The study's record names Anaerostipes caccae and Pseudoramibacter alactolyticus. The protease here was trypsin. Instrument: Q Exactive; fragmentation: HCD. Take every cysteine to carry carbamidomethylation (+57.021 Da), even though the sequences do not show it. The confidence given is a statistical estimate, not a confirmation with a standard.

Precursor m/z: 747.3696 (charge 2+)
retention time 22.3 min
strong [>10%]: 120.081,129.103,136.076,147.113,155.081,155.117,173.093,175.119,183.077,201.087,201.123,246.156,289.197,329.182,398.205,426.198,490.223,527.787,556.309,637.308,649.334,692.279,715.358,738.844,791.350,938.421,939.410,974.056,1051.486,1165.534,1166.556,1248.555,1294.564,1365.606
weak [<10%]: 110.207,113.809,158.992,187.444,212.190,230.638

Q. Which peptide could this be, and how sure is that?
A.
1) KAENLFVSDEDAR (prob. 0.99)

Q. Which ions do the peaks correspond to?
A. imm(F) at 120.081; int AE-CO at 173.093; y1+ at 175.119; int AE-H2O at 183.077; int AE at 201.087; y2+ at 246.156; b3+ at 329.182; b4-NH3+ at 426.198; y4+ at 490.223; b5+ at 556.309; y6+ at 692.279; prec-NH3++ at 738.844; y7+ at 791.350; y8+ at 938.421; y9+ at 1051.486; y10+ at 1165.534; b11+ at 1248.555; y12+ at 1365.606

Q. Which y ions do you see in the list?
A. y1, y2, y4, y6, y7, y8, y9, y10 and y12.

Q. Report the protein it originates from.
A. 3-isopropylmalate dehydratase large subunit (leuC, B0MIT8, Anaerostipes caccae), residues 241 to 253.

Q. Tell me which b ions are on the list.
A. b3, b5 and b11.